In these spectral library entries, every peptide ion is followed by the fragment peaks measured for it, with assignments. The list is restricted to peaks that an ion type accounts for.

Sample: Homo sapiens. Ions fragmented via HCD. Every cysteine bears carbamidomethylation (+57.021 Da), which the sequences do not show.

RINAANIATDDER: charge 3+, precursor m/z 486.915
175.118 0.12 <y1>
255.145 0.02 <b5-NH3^2+>
263.657 0.04 <b5^2+>
286.153 0.01 <y2-H2O>
304.161 0.38 <y2>
320.678 0.03 <b6^2+>
377.221 0.03 <b7^2+>
384.235 0.02 <b3>
419.187 0.12 <y3>
427.277 0.03 <a4>
455.271 0.26 <b4>
498.316 0.04 <a5>
526.310 0.25 <b5>
534.218 0.14 <y4>
612.353 0.08 <a6>
635.261 0.50 <y5>
640.351 1.00 <b6>
688.292 0.15 <y6-H2O>
706.299 0.47 <y6>
725.438 0.08 <a7>
753.433 0.17 <b7>
819.385 0.03 <y7>
824.473 0.03 <b8>
933.426 0.03 <y8>
Probability: 99%